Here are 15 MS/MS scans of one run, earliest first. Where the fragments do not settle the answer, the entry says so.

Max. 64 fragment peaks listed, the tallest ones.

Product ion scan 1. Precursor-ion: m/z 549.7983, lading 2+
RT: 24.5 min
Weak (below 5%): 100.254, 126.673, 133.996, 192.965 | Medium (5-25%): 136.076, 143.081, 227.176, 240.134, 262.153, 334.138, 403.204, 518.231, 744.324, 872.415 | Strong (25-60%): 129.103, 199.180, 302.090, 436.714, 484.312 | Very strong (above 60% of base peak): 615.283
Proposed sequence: IIKEPN[Deamidated]GNGR
Match probability: 98%
Next best: none in contention
Intensity explained: 64%
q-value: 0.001
From protein: Arginine repressor (argR, A0A3S6QSQ9)
Residues: 50-59
Precursor neutral mass: 1097.582 Da
Explained peaks: 199.180 [a2] | 227.176 [b2] | 403.204 [y4] | 436.714 [y8²⁺] | 484.312 [b4] | 518.231 [y5] | 615.283 [y6] | 744.324 [y7] | 872.415 [y8]

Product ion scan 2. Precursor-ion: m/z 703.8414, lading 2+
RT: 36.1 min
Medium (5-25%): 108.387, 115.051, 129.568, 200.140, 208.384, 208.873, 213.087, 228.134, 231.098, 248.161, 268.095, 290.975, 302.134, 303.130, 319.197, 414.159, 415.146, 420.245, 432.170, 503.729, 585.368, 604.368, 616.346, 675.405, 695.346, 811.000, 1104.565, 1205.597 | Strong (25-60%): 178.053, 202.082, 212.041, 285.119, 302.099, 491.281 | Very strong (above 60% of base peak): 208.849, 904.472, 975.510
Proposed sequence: SNTEANN[Deamidated]ALATATK
Match probability: 55%
Next best: SNTEAN[Deamidated]NALATATK (prob. 45%)
Localization is not certain.
From protein: NlpC/P60 domain-containing protein (BSQ49_02730, A0A3S6QSG0)
Residues: 208-221
Precursor neutral mass: 1405.668 Da
Explained peaks (best match): 202.082 [b2] | 213.087 [internal TE-H2O] | 231.098 [internal TE] | 248.161 [y2] | 285.119 [b3-H2O] | 302.134 [internal TEA] | 303.130 [b3] | 319.197 [y3] | 414.159 [b4-H2O] | 415.146 [b4-NH3] | 420.245 [y4] | 432.170 [b4] | 491.281 [y5] | 604.368 [y6] | 675.405 [y7] | 904.472 [y9] | 975.510 [y10] | 1104.565 [y11] | 1205.597 [y12]

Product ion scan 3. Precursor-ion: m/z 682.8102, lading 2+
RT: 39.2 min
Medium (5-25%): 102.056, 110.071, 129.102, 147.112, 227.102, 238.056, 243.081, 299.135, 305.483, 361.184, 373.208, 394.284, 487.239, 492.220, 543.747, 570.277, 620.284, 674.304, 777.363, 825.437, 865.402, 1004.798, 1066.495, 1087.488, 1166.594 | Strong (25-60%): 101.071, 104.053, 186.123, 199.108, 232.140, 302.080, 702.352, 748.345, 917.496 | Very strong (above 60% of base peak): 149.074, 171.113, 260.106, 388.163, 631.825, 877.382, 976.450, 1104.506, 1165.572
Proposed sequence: MQQVEQQMEGR as its M+1 isotope
Match probability: 99%
Next best: none in contention
Intensity explained: 48%
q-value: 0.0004
From protein: Multidrug ABC transporter permease/ATP-binding protein (BSQ49_08980, A0A3Q8CXY5)
Residues: 571-581
Precursor neutral mass: 1363.606 Da (M+1 peak)
Explained peaks: 101.071 [imm(Q)] | 102.056 [imm(E)] | 104.053 [imm(M)] | 232.140 [y2] | 243.081 [b2-NH3] | 260.106 [b2] | 361.184 [y3] | 388.163 [b3] | 487.239 [b4] | 492.220 [y4] | 543.747 [y9-H2O²⁺] | 620.284 [y5] | 748.345 [y6] | 877.382 [y7] | 976.450 [y8] | 1087.488 [y9-NH3] | 1104.506 [y9]

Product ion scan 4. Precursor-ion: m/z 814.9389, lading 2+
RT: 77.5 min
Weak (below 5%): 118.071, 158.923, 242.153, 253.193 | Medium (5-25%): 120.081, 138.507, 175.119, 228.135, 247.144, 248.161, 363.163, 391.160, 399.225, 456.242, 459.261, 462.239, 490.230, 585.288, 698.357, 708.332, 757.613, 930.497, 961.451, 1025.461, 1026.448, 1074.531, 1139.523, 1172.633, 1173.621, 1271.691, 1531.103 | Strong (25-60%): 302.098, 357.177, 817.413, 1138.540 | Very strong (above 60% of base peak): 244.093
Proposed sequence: DQIVELLNQQQATK as its M+1 isotope
Match probability: 99%
Next best: none in contention
Intensity explained: 46%
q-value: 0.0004
From protein: Magnesium transporter MgtE (BSQ49_03300, A0A3S6QMX3)
Residues: 13-26
Precursor neutral mass: 1627.863 Da (M+1 peak)
Explained peaks: 228.135 [internal LN] | 244.093 [b2] | 248.161 [y2] | 357.177 [b3] | 456.242 [b4] | 585.288 [b5] | 817.413 [y7] | 930.497 [y8] | 1172.633 [y10] | 1271.691 [y11]

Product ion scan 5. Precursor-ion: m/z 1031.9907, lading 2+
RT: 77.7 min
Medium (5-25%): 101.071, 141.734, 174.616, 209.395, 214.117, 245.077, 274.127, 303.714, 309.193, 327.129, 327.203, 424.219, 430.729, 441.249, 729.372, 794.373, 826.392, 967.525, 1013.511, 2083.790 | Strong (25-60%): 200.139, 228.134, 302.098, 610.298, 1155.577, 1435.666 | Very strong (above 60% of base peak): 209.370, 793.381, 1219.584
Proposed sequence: QVVNWSEPSELPSM[Oxidation]DISK as its M+1 isotope
Match probability: 85%
Next best: none in contention
Intensity explained: 59%
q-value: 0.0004
From protein: Peptide ABC transporter substrate-binding protein (BSQ49_11180, A0A3S6QWT5)
Residues: 34-51
Precursor neutral mass: 2061.967 Da (M+1 peak)
Explained peaks: 101.071 [a1] | 200.139 [a2] | 214.117 [internal VN] | 228.134 [b2] | 309.193 [b3-H2O] | 327.203 [b3] | 424.219 [b4-NH3] | 441.249 [b4] | 610.298 [y11²⁺] | 793.381 [y7] | 1219.584 [y11] | 1435.666 [y13]

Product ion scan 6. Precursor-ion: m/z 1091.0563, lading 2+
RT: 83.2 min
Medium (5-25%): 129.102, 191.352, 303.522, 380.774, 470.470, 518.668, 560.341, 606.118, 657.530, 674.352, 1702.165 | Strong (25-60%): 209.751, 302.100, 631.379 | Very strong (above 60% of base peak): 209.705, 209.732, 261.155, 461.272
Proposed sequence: IAADFGVNYEQNQVAVTVGGK as its M+1 isotope
Match probability: 90%
Next best: none in contention
Intensity explained: 42%
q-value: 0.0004
From protein: Aminotransferase (BSQ49_04805, A0A3Q8C990)
Residues: 81-101
Precursor neutral mass: 2180.098 Da (M+1 peak)
Explained peaks: 129.102 [y1-H2O] | 261.155 [y3] | 461.272 [y5] | 560.341 [y6] | 631.379 [y7] | 674.352 [b7]

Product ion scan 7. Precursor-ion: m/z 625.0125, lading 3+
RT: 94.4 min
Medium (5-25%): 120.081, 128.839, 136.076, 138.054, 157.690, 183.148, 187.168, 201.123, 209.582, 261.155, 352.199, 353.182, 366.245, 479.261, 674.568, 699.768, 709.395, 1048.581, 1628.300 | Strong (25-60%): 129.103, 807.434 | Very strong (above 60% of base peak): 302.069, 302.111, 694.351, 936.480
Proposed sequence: QQIKIDPLEISQAFNK as its M+1 isotope
Match probability: 90%
Next best: none in contention
Intensity explained: 50%
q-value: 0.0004
From protein: Uncharacterized protein (BSQ49_12250, A0A3Q8CZK6)
Residues: 60-75
Precursor neutral mass: 1872.016 Da (M+1 peak)
Explained peaks: 120.081 [imm(F)] | 129.103 [y1-H2O] | 201.123 [internal IS] | 261.155 [y2] | 352.199 [b3-H2O] | 353.182 [b3-NH3] | 479.261 [y4] | 694.351 [y6] | 807.434 [y7] | 936.480 [y8]

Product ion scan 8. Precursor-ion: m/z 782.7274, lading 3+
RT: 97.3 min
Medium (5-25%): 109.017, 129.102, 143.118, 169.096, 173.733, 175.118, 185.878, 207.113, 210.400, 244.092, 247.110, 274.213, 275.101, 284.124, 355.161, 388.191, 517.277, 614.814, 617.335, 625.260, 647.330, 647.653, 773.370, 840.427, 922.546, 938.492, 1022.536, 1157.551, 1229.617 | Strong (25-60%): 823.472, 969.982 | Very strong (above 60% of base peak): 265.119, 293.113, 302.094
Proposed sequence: EYLPADANSLLAVM[Oxidation]SHVLNDR as its M+2 isotope
Match probability: 90%
Next best: none in contention
Intensity explained: 50%
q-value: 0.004
From protein: Probable phosphoketolase (BSQ49_05445, A0A3Q8CC37)
Residues: 556-576
Precursor neutral mass: 2345.160 Da (M+2 peak)
Explained peaks: 169.096 [internal PA] | 175.118 [y1] | 247.110 [internal VM[Oxidation]] | 265.119 [a2] | 275.101 [b2-H2O] | 284.124 [internal PAD] | 293.113 [b2] | 355.161 [internal PADA] | 388.191 [b3-H2O] | 517.277 [y4] | 840.427 [y7] | 969.982 [y18²⁺] | 1022.536 [y9-CH4SO]

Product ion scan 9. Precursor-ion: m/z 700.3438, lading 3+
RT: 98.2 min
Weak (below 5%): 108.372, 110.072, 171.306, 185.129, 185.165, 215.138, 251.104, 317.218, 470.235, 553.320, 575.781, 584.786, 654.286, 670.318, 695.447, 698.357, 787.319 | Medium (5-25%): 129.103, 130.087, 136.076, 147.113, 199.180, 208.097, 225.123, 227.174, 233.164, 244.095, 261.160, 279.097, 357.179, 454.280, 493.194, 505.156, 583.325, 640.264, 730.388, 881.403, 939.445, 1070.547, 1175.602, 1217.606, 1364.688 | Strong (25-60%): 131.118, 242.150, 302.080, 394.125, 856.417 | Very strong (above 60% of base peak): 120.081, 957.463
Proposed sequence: LQDYDVFFLTGTDEHGLK as its M+1 isotope
Match probability: 99%
Next best: none in contention
Intensity explained: 75%
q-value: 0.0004
From protein: Methionine--tRNA ligase (metG, A0A3Q8C8S7)
Residues: 40-57
Precursor neutral mass: 2098.010 Da (M+1 peak)
Explained peaks: 110.072 [imm(H)] | 120.081 [imm(F)] | 129.103 [y1-H2O] | 130.087 [y1-NH3] | 136.076 [imm(Y)] | 147.113 [y1] | 215.138 [internal LT] | 225.123 [b2-NH3] | 233.164 [internal FL-CO] | 242.150 [b2] | 244.095 [internal QD] | 251.104 [internal DY-CO] | 261.160 [internal FL] | 279.097 [internal DY] | 317.218 [y3] | 357.179 [b3] | 394.125 [internal DYD] | 454.280 [y4] | 470.235 [y9-H2O²⁺] | 493.194 [internal DYDV] | 583.325 [y5] | 856.417 [y8] | 881.403 [b7] | 939.445 [y9-H2O] | 957.463 [y9] | 1070.547 [y10] | 1217.606 [y11] | 1364.688 [y12]

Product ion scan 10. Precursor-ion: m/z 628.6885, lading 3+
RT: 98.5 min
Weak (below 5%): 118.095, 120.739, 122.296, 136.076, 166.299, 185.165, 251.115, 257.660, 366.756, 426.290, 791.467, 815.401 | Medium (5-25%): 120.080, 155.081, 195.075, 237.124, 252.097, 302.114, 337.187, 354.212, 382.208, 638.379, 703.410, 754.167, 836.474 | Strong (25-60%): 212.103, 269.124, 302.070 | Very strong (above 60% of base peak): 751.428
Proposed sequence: NPGIPYSNVLIAEALRR as its M+1 isotope
Match probability: 60%
Next best: none in contention
Precursor neutral mass: 1883.044 Da (M+1 peak)
Explained peaks: 136.076 [imm(Y)] | 155.081 [internal PG] | 195.075 [b2-NH3] | 212.103 [b2] | 251.115 [b3-H2O] | 252.097 [b3-NH3] | 269.124 [b3] | 354.212 [a4] | 382.208 [b4] | 426.290 [y3-H2O] | 751.428 [y13²⁺] | 836.474 [y15²⁺]

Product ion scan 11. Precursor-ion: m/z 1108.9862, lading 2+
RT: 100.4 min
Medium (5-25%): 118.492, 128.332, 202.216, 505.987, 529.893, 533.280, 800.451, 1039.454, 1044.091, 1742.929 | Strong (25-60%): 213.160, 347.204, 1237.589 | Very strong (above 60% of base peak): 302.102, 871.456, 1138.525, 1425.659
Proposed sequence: LDDC[Carbamidomethyl]TWGMVVDNNYWATR as its M+1 isotope
Match probability: 90%
Next best: none in contention
Intensity explained: 42%
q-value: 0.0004
From protein: 5-methyltetrahydropteroyltriglutamate--homocysteine methyltransferase (BSQ49_09375, A0A3S6QQL4)
Residues: 196-213
Precursor neutral mass: 2215.958 Da (M+1 peak)
Explained peaks: 347.204 [y3] | 533.280 [y4] | 1039.454 [y8] | 1138.525 [y9] | 1237.589 [y10] | 1425.659 [y12]

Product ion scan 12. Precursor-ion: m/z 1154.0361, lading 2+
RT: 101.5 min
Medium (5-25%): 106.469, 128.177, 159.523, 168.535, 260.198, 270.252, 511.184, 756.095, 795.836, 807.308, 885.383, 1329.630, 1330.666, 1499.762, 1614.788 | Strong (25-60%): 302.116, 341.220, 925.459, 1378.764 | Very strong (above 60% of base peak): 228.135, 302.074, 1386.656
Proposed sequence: GNDSTAFNLGSSTGFSNM[Oxidation]EILK as its M+1 isotope
Match probability: 55%
Next best: none in contention
Precursor neutral mass: 2306.058 Da (M+1 peak)
Explained peaks: 260.198 [y2] | 1329.630 [y12] | 1386.656 [y13] | 1499.762 [y14]

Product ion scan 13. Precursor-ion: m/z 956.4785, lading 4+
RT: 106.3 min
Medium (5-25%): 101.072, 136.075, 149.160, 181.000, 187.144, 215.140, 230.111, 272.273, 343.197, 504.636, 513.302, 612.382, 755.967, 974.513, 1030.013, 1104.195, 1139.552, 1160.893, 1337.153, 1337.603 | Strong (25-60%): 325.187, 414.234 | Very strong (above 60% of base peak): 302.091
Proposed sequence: LTQAVLSDAHLAC[Carbamidomethyl]PTSVYLEEYDHYIGYPAVIGR as its M+1 isotope
Match probability: 60%
Next best: none in contention
Precursor neutral mass: 3821.885 Da (M+1 peak)
Explained peaks: 101.072 [imm(Q)] | 136.075 [imm(Y)] | 187.144 [a2] | 215.140 [b2] | 325.187 [b3-H2O] | 343.197 [b3] | 414.234 [b4] | 513.302 [b5] | 612.382 [y6]

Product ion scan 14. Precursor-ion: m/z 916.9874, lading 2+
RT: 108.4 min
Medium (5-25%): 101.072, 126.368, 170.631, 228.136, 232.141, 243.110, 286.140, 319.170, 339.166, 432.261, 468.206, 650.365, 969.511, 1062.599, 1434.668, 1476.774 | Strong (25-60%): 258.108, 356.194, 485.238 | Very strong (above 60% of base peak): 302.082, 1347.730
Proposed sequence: INQEPTSLDALFALSGR as its M+1 isotope
Match probability: 99%
Next best: none in contention
Intensity explained: 74%
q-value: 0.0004
From protein: Aspartate aminotransferase (BSQ49_03510, A0A3S6QNY5)
Residues: 9-25
Precursor neutral mass: 1831.960 Da (M+1 peak)
Explained peaks: 101.072 [imm(Q)] | 228.136 [b2] | 232.141 [y2] | 243.110 [internal NQ] | 258.108 [internal QE] | 286.140 [internal PTS] | 319.170 [y3] | 339.166 [b3-NH3] | 356.194 [b3] | 432.261 [y4] | 468.206 [b4-NH3] | 485.238 [b4] | 650.365 [y6] | 1062.599 [y10] | 1347.730 [y13] | 1476.774 [y14]

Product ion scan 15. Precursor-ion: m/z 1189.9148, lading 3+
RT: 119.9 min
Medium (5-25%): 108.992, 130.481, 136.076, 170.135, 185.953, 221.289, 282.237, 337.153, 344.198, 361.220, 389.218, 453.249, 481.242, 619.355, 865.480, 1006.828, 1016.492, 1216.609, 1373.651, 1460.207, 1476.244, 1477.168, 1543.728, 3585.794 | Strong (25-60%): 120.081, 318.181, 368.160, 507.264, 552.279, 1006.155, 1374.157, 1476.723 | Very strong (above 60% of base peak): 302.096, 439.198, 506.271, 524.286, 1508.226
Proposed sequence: LGFYAPTAGEEASQIASNFVM[Oxidation]EKEDFVLPAYR as its M+1 isotope
Match probability: 90%
Next best: none in contention
Intensity explained: 66%
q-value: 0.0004
From protein: Pyruvate dehydrogenase E1 component subunit alpha (BSQ49_00265, A0A3S6QLM5)
Residues: 70-101
Precursor neutral mass: 3566.723 Da (M+1 peak)
Explained peaks: 120.081 [imm(F)] | 136.076 [imm(Y)] | 318.181 [b3] | 368.160 [internal GFY] | 439.198 [internal GFYA] | 453.249 [a4] | 481.242 [b4] | 506.271 [y4] | 524.286 [a5] | 552.279 [b5] | 619.355 [y5] | 865.480 [y7] | 1016.492 [y17²⁺] | 1373.651 [y24²⁺] | 1374.157 [y24²⁺ iso1] | 1508.226 [y27²⁺] | 1543.728 [y28²⁺]

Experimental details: Sample conditions: organism: Liquorilactobacillus hordei; strain: TMW 1.1822; material: whole culture cells; treatment: none (single culture); time: 10 hour; medium: water kefir medium. Proteolysis: trypsin. The mass spectrometer used was Q Exactive HF, with HCD as the fragmentation method.